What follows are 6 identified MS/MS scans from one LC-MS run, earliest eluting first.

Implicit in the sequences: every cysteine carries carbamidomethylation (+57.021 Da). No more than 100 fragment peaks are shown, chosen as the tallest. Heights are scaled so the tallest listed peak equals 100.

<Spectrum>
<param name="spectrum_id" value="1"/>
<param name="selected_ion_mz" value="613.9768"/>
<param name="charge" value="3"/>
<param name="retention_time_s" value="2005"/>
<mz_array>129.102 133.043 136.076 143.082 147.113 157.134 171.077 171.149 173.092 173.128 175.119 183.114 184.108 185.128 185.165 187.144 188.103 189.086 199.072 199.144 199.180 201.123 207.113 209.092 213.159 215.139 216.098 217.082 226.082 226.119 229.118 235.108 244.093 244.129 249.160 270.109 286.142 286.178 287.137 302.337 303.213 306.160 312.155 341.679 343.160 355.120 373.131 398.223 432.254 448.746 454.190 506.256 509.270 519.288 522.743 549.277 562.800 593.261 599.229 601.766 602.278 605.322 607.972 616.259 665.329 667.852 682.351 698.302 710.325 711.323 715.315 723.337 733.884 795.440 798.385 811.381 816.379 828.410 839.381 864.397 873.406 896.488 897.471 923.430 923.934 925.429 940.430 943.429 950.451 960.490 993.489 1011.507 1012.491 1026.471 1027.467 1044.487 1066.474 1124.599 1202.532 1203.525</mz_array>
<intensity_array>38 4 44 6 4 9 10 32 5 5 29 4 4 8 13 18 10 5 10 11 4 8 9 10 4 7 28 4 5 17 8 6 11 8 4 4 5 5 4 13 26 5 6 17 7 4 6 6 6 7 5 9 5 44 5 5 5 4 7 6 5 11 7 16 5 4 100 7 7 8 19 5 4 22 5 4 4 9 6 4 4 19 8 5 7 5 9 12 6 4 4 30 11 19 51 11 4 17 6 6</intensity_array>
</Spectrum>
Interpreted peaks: 175.119 y(1), 303.213 y(2), 432.254 y(3), 519.288 y(4), 682.351 y(5), 341.679 y(5)²⁺, 795.440 y(6), 398.223 y(6)²⁺, 896.488 y(7), 448.746 y(7)²⁺, 1011.507 y(8), 506.256 y(8)²⁺, 1124.599 y(9), 562.800 y(9)²⁺, 733.884 y(12)²⁺, 798.385 y(13)²⁺, 244.129 b(2), 616.259 b(5), 715.315 b(6), 828.410 b(7), 943.429 b(8), 1044.487 b(9), 522.743 b(9)²⁺, 665.329 y(5)-NH3, 993.489 y(8)-H2O, 667.852 y(11)-H2O²⁺, 226.119 b(2)-H2O, 235.108 b(4)-H2O²⁺, 599.229 b(5)-NH3, 698.302 b(6)-NH3, 811.381 b(7)-NH3, 925.429 b(8)-H2O, 1026.471 b(9)-H2O, 1027.467 b(9)-NH3, 607.972 parent-NH3³⁺, 185.165 int(VL-CO), 187.144 int(TL-CO), 189.086 int(DT-CO), 199.072 int(DT-H2O), 201.123 int(EV-CO), 213.159 int(VL), 215.139 int(TL), 216.098 int(EN-CO), 217.082 int(DT), 226.082 int(EN-H2O), 229.118 int(EV), 244.093 int(EN), 343.160 int(NEV), 136.076 imm. Y
Proposed peptide: DKENEVLDTLYSEKR picked at isotope +1 (confidence 0.95)
Mods: none; Precursor neutral mass: 1838.909 Da (M+1 peak)

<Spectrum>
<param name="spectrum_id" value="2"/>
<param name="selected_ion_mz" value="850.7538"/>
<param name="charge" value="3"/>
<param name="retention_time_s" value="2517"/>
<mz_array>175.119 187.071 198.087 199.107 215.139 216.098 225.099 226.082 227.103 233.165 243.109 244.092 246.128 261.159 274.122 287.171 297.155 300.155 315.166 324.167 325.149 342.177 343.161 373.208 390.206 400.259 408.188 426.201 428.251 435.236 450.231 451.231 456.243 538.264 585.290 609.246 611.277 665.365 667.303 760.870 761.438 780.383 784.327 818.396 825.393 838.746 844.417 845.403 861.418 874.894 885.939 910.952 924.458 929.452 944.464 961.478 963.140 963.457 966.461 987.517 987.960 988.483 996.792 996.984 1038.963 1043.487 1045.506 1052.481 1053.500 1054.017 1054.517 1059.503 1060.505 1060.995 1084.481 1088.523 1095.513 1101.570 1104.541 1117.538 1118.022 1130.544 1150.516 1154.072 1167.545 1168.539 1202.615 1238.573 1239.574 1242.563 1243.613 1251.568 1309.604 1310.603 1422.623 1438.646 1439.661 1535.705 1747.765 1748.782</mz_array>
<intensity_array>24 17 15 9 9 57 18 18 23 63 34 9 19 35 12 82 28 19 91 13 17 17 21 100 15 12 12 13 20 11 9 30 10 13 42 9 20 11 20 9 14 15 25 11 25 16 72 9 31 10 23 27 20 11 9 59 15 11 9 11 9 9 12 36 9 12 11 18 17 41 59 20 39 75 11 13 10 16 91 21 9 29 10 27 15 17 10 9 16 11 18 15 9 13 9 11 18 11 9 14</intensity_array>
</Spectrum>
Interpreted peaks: 175.119 y(1), 451.231 y(3), 784.327 y(6), 1251.568 y(11), 861.418 y(15)²⁺, 910.952 y(16)²⁺, 961.478 y(17)²⁺, 1054.017 y(19)²⁺, 1104.541 y(20)²⁺, 1154.072 y(21)²⁺, 243.109 b(2), 342.177 b(3), 988.483 y(18)-NH3²⁺, 1045.506 y(19)-NH3²⁺, 225.099 b(2)-H2O, 226.082 b(2)-NH3, 324.167 b(3)-H2O, 325.149 b(3)-NH3, 426.201 b(4)-NH3, 611.277 b(6)-NH3, 844.417 parent-H2O³⁺, 297.155 int(NVT-H2O), 300.155 int(ALD), 315.166 int(NVT), 1054.517 y(19)²⁺ M+1
Proposed peptide: QNVTNATVSNIRPAALDMSDFER picked at isotope +1 (confidence 0.98)
Mods: none; Precursor neutral mass: 2549.240 Da (M+1 peak)

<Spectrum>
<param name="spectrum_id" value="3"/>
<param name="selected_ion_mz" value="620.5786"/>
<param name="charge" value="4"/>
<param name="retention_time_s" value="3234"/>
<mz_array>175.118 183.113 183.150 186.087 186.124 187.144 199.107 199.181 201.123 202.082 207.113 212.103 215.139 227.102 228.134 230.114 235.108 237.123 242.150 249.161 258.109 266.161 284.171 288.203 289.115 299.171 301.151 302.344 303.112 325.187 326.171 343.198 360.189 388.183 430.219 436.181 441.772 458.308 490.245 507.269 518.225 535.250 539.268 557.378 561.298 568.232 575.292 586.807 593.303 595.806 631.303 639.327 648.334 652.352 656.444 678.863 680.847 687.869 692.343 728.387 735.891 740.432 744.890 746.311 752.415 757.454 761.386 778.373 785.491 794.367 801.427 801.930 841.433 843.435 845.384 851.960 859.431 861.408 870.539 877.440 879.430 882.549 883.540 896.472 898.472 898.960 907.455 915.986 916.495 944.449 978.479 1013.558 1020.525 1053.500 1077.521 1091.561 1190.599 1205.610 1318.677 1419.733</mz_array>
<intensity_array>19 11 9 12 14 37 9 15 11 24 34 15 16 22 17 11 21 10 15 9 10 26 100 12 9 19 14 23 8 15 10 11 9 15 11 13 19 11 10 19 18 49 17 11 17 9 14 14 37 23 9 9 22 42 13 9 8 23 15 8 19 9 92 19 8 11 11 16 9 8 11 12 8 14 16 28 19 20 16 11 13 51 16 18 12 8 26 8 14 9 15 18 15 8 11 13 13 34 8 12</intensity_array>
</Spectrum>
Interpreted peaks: 284.171 y(2), 593.303 y(5), 761.386 y(7), 1077.521 y(9), 539.268 y(9)²⁺, 1190.599 y(10), 595.806 y(10)²⁺, 652.352 y(11)²⁺, 687.869 y(12)²⁺, 744.890 y(13)²⁺, 801.427 y(14)²⁺, 851.960 y(15)²⁺, 915.986 y(16)²⁺, 235.108 b(2), 436.181 b(4), 535.250 b(5), 648.334 b(6), 877.440 b(8), 266.161 y(2)-H2O, 575.292 y(5)-H2O, 586.807 y(10)-H2O²⁺, 678.863 y(12)-H2O²⁺, 735.891 y(13)-H2O²⁺, 843.435 y(15)-NH3²⁺, 1013.558 y(18)-NH3²⁺, 518.225 b(5)-NH3, 631.303 b(6)-NH3, 859.431 b(8)-H2O, 207.113 a(2), 186.087 int(NA), 187.144 int(TL-CO), 202.082 int(SN), 212.103 int(QT-H2O), 215.139 int(TL), 228.134 int(LN), 230.114 int(QT), 242.150 int(LQ), 289.115 int(SSN), 299.171 int(LNA), 301.151 int(SNV), 325.187 int(LQT-H2O), 343.198 int(LQT), 388.183 int(SSNV), 801.930 y(14)²⁺ M+1, 916.495 y(16)²⁺ M+1
Proposed peptide: FSSNVLQTLNALICRPAPPDHK picked at isotope +1 (confidence 0.99)
Mods: only the fixed ones; Precursor neutral mass: 2478.285 Da (M+1 peak)

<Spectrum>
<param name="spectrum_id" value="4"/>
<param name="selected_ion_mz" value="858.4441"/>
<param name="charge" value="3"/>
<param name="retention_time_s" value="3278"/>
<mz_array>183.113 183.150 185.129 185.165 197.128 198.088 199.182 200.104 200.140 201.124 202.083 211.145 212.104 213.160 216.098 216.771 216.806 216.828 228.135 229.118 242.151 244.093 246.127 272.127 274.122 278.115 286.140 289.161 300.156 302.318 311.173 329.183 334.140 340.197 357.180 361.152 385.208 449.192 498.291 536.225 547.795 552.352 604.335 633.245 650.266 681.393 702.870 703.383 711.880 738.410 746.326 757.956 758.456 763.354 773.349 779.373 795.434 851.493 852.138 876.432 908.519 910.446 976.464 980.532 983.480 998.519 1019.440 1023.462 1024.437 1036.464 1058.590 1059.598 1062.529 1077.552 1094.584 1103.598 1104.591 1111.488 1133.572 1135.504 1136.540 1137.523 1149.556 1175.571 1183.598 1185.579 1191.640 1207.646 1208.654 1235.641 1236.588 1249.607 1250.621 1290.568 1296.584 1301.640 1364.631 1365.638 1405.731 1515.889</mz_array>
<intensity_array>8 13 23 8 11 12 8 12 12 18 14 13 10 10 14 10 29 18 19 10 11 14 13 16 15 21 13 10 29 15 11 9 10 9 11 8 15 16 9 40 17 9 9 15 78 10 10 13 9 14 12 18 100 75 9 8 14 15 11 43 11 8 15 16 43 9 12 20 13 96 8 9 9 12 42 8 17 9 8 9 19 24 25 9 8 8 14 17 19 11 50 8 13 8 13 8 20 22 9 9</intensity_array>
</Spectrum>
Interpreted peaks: 289.161 y(2), 449.192 y(3), 536.225 y(4), 650.266 y(5), 763.354 y(6), 876.432 y(7), 1036.464 y(8), 1149.556 y(9), 1236.588 y(10), 1364.631 y(11), 1250.621 y(21)²⁺, 185.129 b(2), 300.156 b(3), 738.410 b(7), 851.493 b(8), 980.532 b(9), 1094.584 b(10), 547.795 b(10)²⁺, 1207.646 b(11), 604.335 b(11)²⁺, 711.880 b(13)²⁺, 633.245 y(5)-NH3, 746.326 y(6)-NH3, 1019.440 y(8)-NH3, 1185.579 y(20)-NH3²⁺, 311.173 b(6)-H2O²⁺, 1077.552 b(10)-NH3, 1405.731 b(13)-NH3, 702.870 b(13)-H2O²⁺, 703.383 b(13)-NH3²⁺, 1133.572 b(20)-NH3²⁺, 183.113 int(SI-H2O), 185.165 int(VL-CO), 198.088 int(QS-H2O), 200.140 int(NI-CO), 201.124 int(SI), 202.083 int(NS), 212.104 int(PN), 213.160 int(VL), 216.098 int(QS), 228.135 int(NI), 229.118 int(LD), 242.151 int(IQ), 244.093 int(EN), 246.127 int(IC-CO), 274.122 int(IC), 329.183 int(IQS), 340.197 int(PNK), 361.152 int(SIC), 552.352 int(PNKVL), 681.393 int(PNKVLE), 1208.654 b(11) M+1, 1365.638 y(11) M+1
Proposed peptide: ALDPNKVLENIQSICLLNSCNR picked at isotope +2 (confidence 0.99)
Mods: only the fixed ones; Precursor neutral mass: 2572.310 Da (M+2 peak)

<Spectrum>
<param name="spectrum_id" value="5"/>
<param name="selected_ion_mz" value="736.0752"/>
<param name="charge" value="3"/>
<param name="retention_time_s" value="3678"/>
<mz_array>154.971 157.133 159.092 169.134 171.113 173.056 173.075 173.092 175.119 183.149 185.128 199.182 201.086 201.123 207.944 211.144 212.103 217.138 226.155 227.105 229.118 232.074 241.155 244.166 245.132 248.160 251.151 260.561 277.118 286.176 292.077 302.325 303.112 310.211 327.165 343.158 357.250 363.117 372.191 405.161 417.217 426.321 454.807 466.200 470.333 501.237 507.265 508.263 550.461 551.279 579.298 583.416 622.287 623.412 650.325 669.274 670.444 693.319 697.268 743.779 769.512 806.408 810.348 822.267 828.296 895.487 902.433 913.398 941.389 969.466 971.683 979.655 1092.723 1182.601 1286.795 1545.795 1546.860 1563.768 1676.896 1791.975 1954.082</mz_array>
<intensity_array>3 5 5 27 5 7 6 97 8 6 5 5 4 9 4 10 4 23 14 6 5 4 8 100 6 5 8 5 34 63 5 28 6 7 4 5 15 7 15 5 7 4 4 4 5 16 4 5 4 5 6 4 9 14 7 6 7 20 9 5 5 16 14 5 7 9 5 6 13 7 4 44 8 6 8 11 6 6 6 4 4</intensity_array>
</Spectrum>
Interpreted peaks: 244.166 y(2), 357.250 y(3), 470.333 y(4), 583.416 y(5), 670.444 y(6), 769.512 y(7), 979.655 y(9), 1092.723 y(10), 173.092 b(2), 286.176 b(3), 417.217 b(4), 226.155 y(2)-H2O, 303.112 int(CAA), 310.211 int(PLV), 343.158 int(AAEA), 363.117 int(MCA), 405.161 int(LMC), 623.412 int(PLVSLL)
Proposed peptide: TALMCAAEAGHLPLVSLLLPK picked at isotope +1 (confidence 0.99)
Mods: only the fixed ones; Precursor neutral mass: 2205.204 Da (M+1 peak)

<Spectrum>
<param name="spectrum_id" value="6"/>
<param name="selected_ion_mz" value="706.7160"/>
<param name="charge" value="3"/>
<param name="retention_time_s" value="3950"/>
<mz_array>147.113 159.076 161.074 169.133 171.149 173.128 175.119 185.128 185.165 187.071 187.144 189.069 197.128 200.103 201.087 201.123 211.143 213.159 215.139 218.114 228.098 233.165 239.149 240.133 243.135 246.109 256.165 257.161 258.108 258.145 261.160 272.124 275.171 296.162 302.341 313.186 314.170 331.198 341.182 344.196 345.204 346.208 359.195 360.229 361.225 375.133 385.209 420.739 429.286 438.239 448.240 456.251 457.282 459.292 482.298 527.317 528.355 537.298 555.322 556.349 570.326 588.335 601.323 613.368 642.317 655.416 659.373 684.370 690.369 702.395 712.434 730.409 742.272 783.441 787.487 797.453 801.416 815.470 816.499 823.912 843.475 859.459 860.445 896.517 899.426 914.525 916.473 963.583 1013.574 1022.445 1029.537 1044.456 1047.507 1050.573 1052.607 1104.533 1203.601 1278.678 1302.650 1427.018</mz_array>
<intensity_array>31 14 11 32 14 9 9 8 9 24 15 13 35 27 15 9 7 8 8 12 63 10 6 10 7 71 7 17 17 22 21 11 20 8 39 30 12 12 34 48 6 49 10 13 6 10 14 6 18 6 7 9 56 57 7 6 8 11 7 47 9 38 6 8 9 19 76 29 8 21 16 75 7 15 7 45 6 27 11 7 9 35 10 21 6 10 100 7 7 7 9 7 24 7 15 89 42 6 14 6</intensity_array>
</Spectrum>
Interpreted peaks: 147.113 y(1), 275.171 y(2), 346.208 y(3), 459.292 y(4), 588.335 y(5), 659.373 y(6), 730.409 y(7), 859.459 y(8), 916.473 y(9), 1047.507 y(10), 1104.533 y(11), 1203.601 y(12), 246.109 b(3), 359.195 b(4), 456.251 b(5), 555.322 b(6), 815.470 b(8), 914.525 b(9), 257.161 y(2)-H2O, 258.145 y(2)-NH3, 570.326 y(5)-H2O, 228.098 b(3)-H2O, 341.182 b(4)-H2O, 438.239 b(5)-H2O, 537.298 b(6)-H2O, 684.370 b(7)-H2O, 797.453 b(8)-H2O, 896.517 b(9)-H2O, 1052.607 b(11)-H2O, 218.114 a(3), 331.198 a(4), 527.317 a(6), 159.076 int(GT), 161.074 int(GM-CO), 169.133 int(PV-CO), 185.128 int(LA), 185.165 int(LV-CO), 187.071 int(GE), 187.144 int(TL-CO), 189.069 int(GM), 197.128 int(PV), 200.103 int(AQ), 201.087 int(EA), 211.143 int(LP), 213.159 int(LV), 215.139 int(TL), 233.165 int(FL-CO), 243.135 int(EL), 256.165 int(VVG), 258.108 int(GEA), 261.160 int(FL), 272.124 int(EAA), 296.162 int(AEL-H2O), 313.186 int(LAQ), 314.170 int(AEL), 344.196 int(PVF), 360.229 int(VFL), 375.133 int(GMGE), 385.209 int(AAEL), 457.282 int(LPVF), 556.349 int(PVFLV), 655.416 int(PVFLVV)
Proposed peptide: SGTLPVFLVVGMGEAAELAQK picked at isotope +1 (confidence 0.99)
Mods: none; Precursor neutral mass: 2117.126 Da (M+1 peak)

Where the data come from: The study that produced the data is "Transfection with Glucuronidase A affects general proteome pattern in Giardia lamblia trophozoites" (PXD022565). Organism(s): Giardia duodenalis assemblage B. Conditions of this sample: strain: WBC6; material: trophozoites; genotype: wild type (untransfected); medium: modified TYI-S-33. The peptides result from digestion with trypsin. Mass spectrometer Q Exactive HF, fragmentation HCD.